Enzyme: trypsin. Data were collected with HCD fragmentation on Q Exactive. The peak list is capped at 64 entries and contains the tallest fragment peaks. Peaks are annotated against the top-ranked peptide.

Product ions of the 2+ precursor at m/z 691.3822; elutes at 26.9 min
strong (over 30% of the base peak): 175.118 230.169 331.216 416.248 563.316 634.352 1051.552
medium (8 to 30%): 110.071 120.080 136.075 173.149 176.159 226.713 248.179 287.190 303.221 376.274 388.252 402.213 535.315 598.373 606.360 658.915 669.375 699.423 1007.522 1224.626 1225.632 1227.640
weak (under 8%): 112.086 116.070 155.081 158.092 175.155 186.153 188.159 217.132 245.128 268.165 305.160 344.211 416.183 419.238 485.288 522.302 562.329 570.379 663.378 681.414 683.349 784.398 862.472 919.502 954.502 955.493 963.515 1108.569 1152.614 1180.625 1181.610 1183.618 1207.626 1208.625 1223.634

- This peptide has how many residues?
  10 residues.

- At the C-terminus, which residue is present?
  R (arginine).

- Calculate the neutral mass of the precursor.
  1380.750 Da = 2 × (m/z − 1.00728).

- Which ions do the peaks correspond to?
  y1 +R (175.12), y3 +PF (419.24), y5 +YT (683.35), y6 +T (784.40), y8 +GL (954.50), y9 +P (1051.55), b1 +(tmt)-T (331.22), b3 +PG (485.29), b4 +L (598.37), b5 +T (699.42), b6 +Y (862.47), b7 +T (963.52), y1-NH3 (158.09), y2-NH3 (305.16), y3-NH3 (402.21), b5-H2O (681.41), a1 (303.22), a4 (570.38), internal-PGL (268.17), R-NH3 immonium (112.09), F immonium (120.08), Y immonium (136.08), whole tag (230.17), y8 iso1 (955.49)

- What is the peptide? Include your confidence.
    (tmt)-TPGLTYTPFR (almost certain)